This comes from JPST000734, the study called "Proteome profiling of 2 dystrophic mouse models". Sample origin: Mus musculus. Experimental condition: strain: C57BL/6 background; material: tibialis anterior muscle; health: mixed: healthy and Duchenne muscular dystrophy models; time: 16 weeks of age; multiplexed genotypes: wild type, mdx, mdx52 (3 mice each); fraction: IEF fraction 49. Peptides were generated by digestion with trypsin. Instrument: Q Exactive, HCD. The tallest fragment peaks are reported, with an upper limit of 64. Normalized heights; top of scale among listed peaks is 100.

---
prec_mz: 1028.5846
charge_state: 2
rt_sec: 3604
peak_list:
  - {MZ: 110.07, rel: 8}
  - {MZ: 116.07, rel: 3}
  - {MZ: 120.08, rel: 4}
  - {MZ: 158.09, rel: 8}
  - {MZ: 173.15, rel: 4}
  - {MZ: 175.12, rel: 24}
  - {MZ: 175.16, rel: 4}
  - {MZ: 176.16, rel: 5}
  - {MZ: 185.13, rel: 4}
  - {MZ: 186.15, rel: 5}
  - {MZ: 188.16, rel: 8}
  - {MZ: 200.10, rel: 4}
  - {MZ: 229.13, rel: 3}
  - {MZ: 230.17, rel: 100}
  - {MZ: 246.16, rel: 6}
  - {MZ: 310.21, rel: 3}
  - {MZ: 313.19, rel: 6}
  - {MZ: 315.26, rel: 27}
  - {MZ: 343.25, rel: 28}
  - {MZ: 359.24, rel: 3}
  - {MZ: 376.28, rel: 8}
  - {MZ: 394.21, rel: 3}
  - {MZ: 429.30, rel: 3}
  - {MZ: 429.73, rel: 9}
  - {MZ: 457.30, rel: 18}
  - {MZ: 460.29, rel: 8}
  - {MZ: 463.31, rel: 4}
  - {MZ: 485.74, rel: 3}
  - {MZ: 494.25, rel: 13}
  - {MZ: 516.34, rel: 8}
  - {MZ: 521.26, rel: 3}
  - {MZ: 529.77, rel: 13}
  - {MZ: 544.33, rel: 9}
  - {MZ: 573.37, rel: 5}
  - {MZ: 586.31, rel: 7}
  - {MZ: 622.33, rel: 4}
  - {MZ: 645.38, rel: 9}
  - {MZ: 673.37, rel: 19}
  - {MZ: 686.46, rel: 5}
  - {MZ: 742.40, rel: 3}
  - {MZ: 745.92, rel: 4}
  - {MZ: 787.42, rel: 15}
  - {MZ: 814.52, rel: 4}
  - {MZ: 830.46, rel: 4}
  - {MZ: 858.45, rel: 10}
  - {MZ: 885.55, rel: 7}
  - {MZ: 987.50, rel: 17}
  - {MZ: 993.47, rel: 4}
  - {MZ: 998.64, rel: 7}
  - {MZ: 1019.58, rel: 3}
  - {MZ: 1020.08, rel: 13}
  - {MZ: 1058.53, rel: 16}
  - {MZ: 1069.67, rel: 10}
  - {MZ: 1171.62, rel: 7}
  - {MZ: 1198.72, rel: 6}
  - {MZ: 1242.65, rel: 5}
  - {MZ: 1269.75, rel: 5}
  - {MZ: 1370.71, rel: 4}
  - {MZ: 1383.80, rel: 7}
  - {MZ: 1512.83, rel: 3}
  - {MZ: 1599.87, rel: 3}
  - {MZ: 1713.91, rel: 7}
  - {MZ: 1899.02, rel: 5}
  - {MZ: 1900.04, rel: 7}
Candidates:
  [+229.1629]-INSENAEALAQLLTLAR (99%)
Modifications: a TMT 6/10/11-plex tag on the N-terminus
Intensity explained: 77%
Bond coverage: 16 of 16
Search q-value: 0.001
Measured neutral mass: 2055.155 Da
Stretches of unproven order: none
Interpreted peaks:
230.17 → tag ion
343.25 → b1
315.26 → a1
175.12 → y1
673.37 → b4
457.30 → b2
987.50 → b7
1058.53 → b8
787.42 → b5
1020.08 → parent-NH3 2+
858.45 → b6
1069.67 → y10
645.38 → a4
544.33 → b3
158.09 → y1-NH3
460.29 → y4
516.34 → a3
1713.91 → y16
1383.80 → y13
1171.62 → b9
885.55 → y8
998.64 → y9
313.19 → internal LAQ
1198.72 → y11
246.16 → y2
1242.65 → b10
686.46 → y6
573.37 → y5
1269.75 → y12
814.52 → y7
185.13 → internal AL
830.46 → a6
1370.71 → b11
200.10 → internal AQ
359.24 → y3
1599.87 → y15
1019.58 → parent-H2O 2+
1512.83 → y14
429.30 → a2
229.13 → y2-NH3